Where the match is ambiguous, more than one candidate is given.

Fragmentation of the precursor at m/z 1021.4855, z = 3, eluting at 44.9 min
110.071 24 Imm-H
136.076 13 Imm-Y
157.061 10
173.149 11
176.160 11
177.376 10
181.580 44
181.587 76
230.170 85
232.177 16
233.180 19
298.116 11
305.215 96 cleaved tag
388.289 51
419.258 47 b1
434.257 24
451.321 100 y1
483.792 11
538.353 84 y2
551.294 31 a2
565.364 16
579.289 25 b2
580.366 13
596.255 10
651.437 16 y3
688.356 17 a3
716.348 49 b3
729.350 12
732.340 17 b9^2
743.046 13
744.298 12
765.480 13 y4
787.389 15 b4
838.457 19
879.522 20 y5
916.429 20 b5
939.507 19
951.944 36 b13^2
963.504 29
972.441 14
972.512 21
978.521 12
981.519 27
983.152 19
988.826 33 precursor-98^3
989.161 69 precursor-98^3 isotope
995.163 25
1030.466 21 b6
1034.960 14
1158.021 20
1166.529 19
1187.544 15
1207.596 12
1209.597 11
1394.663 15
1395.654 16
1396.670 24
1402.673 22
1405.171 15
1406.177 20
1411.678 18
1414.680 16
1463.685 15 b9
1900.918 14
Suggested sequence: [TMTpro]-NC[Carbamidomethyl]HAENYNRPLNDNS[Phospho]NNISK[TMTpro]
Confidence: 99%
Formula: C111[13C]14H199N36[15N]4O45PS | Mass error: +0.8 ppm | Intensity explained: 46% | Measured neutral mass: 3061.435 Da | Order not fixed by the main ion series: Y7-R9, P10-D13, N14-S15

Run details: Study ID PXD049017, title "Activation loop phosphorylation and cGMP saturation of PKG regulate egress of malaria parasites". Species: Plasmodium falciparum 3D7. The sample: strain: 3D7; material: schizonts; treatment: compound 2 for 2 h then washout for 15 min; extract: phosphopeptides (SMOAC TiO2 and Fe-NTA), high pH reversed-phase fraction; tmt mix: PKG-GFP control, pkg T695A and pkg T695E lines (rapamycin treated), 3 biological x 2 technical replicates; fraction: 4. Enzymatic digestion was performed using trypsin. Mass spectrometer Orbitrap Eclipse, fragmentation HCD.